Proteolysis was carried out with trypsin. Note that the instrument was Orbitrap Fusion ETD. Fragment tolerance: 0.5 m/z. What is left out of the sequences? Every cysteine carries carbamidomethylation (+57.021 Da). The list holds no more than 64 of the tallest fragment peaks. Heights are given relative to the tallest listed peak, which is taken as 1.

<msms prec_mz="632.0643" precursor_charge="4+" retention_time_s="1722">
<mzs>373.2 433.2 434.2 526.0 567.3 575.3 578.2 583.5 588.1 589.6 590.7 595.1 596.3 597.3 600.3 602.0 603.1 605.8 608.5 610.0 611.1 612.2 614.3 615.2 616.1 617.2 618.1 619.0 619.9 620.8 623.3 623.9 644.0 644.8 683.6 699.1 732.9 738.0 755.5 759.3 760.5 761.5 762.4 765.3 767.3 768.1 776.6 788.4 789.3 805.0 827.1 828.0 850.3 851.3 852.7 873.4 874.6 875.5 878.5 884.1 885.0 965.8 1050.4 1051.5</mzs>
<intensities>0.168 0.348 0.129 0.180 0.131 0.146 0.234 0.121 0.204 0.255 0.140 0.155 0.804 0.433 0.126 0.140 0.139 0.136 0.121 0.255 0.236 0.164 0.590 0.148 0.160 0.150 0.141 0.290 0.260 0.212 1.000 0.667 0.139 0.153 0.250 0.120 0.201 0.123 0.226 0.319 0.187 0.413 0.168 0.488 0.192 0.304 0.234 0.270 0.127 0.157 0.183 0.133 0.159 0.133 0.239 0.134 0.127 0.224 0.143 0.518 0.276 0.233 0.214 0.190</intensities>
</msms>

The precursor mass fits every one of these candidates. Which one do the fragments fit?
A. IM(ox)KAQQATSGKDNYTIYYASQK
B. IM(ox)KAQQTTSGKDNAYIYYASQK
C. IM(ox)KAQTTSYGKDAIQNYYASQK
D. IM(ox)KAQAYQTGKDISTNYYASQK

Choice D, IM(ox)KAQAYQTGKDISTNYYASQK. b and y ions matched: 13 for A, 13 for B, 13 for C and 22 for D.

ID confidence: very strong
Annotated peaks:
623.3 → y16^3
596.3 → y5
884.1 → b16^2
433.2 → y4
759.3 → y6
619.0 → b11^2
788.4 → y14^2
852.7 → y15^2
776.6 → b14^2
965.8 → b17^2
732.9 → b13^2
760.5 → y6+i
827.1 → b15^2
873.4 → y7
434.2 → y4+i
738.0 → y13^2